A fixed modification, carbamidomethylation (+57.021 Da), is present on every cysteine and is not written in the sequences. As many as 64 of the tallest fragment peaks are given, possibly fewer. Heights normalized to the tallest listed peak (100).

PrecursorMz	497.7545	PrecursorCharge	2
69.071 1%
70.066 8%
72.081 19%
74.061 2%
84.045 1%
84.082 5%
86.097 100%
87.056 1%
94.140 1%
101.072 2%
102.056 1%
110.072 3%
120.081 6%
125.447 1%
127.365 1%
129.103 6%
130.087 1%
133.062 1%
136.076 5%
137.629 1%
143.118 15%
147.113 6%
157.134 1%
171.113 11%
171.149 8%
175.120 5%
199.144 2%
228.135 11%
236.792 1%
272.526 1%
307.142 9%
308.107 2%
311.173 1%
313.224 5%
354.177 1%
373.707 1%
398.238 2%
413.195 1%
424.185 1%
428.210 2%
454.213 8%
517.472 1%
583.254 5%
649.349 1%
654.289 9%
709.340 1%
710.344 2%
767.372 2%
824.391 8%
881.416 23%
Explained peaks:
147.11,y1
307.14,y2
454.21,y3
583.25,y4
654.29,y5
767.37,y6
824.39,y7
881.42,y8
171.11,b2
228.14,b3
129.10,y1-18
130.09,y1-17
143.12,a2
308.11,internal-FC
84.05,Imm-E-18
84.08,Imm-K-17
86.10,Imm-L/I
102.06,Imm-E
120.08,Imm-F
Putative peptide: IGGLAEFCK (very high)
PTMs: only the fixed ones; Formula: C44H71N11O13S; Theoretical neutral mass: 993.4954 Da; Error: -0.9 ppm; Share of listed intensity explained: 73%; Source protein: Aspartate aminotransferase, mitochondrial (GOT2, P00505); Residues: 99-107; Species: Homo sapiens; Neutral mass: 993.494 Da; Order not fixed by the main ion series: none

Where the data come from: The sample material stems from Homo sapiens. Sample details: run type: fraction series; strain: Hep3B; material: cells; health: hepatocellular carcinoma; method: Q Exactive, data-dependent LC-MS/MS; fraction: fraction 8. Precursors were fragmented using HCD.